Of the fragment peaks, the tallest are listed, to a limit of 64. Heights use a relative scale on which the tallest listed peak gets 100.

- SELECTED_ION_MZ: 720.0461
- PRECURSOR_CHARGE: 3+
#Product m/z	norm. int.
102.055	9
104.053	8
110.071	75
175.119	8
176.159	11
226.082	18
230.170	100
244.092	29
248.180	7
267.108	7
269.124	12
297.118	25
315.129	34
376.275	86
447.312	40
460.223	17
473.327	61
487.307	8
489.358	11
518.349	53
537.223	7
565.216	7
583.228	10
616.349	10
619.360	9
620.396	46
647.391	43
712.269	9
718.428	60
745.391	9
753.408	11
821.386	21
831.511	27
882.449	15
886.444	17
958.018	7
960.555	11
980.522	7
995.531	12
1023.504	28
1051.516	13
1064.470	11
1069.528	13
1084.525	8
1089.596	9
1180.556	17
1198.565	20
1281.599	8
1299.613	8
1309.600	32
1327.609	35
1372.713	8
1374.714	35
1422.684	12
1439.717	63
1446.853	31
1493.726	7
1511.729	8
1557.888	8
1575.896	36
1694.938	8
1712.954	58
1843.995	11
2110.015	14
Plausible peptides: {"ENAMHEK[+229.1629]EELAEAAK[+229.1629]": "99%"}
Mods: a TMT 6/10/11-plex tag on K7 and a TMT 6/10/11-plex tag on K15; Chemical formula: C86[13C]8H154N22[15N]2O31S; Calculated monoisotopic mass: 2157.1142 Da; Cleavages seen: 13 of 14; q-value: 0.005; Observed mass: 2157.116 Da
Peak labels: 376.275: y1 +K[+229.1629]; 447.312: y2 +A; 518.349: y3 +A; 647.391: y4 +E; 718.428: y5 +A; 831.511: y6 +L; 960.555: y7 +E; 1089.596: y8 +E; 1446.853: y9 +K[+229.1629]; 1575.896: y10 +E; 1712.954: y11 +H; 1843.995: y12 +M; 958.018: y13++ +A; 244.092: b2 +EN; 315.129: b3 +A; 583.228: b5 +MH; 712.269: b6 +E; 1069.528: b7 +K[+229.1629]; 1198.565: b8 +E; 1327.609: b9 +E; 1511.729: b11 +LA; 1557.888: y10-H2O; 1694.938: y11-H2O; 226.082: b2-H2O; 297.118: b3-H2O; 565.216: b5-H2O; 1051.516: b7-H2O; 1180.556: b8-H2O; 1309.600: b9-H2O; 1422.684: b10-H2O; 1493.726: b11-H2O; 102.055: a1; 1299.613: a9; 267.108: HE internal; 487.307: EK[+229.1629] internal; 616.349: EK[+229.1629]E internal; 745.391: EK[+229.1629]EE internal; 753.408: HEK[+229.1629]E internal; 104.053: immonium M; 110.071: immonium H; 230.170: whole tag

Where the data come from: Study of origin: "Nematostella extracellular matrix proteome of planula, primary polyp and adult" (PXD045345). Organism of origin: Nematostella vectensis. Recorded for this sample: material: decellularized mesoglea (extracellular matrix). Digested with trypsin. Measurements were performed with Q Exactive as the instrument.